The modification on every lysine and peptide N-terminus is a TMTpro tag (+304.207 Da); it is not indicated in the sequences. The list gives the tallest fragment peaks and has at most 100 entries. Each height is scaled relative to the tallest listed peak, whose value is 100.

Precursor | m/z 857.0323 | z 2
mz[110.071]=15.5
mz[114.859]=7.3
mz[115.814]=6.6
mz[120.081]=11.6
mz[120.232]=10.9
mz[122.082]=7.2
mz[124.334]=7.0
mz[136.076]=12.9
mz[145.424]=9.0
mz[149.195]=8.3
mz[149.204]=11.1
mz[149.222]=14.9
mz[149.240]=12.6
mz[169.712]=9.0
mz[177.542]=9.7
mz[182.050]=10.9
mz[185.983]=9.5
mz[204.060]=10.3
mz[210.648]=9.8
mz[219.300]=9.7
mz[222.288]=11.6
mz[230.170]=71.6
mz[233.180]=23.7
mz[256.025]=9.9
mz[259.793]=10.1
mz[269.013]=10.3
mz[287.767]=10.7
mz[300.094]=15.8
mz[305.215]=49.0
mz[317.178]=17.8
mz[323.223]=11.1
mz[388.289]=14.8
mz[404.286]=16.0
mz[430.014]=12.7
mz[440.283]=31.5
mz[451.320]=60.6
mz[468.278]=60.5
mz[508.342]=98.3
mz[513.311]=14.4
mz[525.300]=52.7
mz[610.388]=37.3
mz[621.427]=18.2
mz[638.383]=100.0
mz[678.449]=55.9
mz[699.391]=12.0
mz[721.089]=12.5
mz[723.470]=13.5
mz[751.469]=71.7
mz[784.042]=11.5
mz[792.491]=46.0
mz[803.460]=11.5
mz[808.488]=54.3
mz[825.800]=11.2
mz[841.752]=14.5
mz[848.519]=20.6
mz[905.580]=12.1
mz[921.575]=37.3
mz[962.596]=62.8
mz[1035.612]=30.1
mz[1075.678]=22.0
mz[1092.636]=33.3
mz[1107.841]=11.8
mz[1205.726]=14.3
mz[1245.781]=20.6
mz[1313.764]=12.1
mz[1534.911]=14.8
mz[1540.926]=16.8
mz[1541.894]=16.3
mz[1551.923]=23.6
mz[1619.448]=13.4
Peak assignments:
y1 +K 451.32
y2 +G 508.34
y3 +I 621.43
y4 +G 678.45
y5 +N 792.49
y6 +L 905.58
y7 +G 962.60
y8 +I 1075.68
y10 +GL 1245.78
b1 +Y 468.28
b2 +G 525.30
b3 +L 638.38
b4 +I 751.47
b5 +G 808.49
b6 +L 921.58
b7 +N 1035.61
b8 +G 1092.64
b9 +I 1205.73
a1 440.28
a3 610.39
a4 723.47
prec-NH3++ 848.52
Y immonium 136.08
whole tag 305.22
Assignment: YGLIGLNGIGK (0.99)
Mods: only the fixed ones; Theoretical neutral mass: 1712.0482 Da; Intensity explained: 62%; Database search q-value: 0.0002

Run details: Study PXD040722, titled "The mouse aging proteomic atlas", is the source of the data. Sample: Mus musculus. Recorded for this sample: strain: C57BL/6J; genotype: wild type; mixed in run: ages 6, 15, 24 and 30 months. The protease here was trypsin. Source instrument: Orbitrap Fusion Lumos.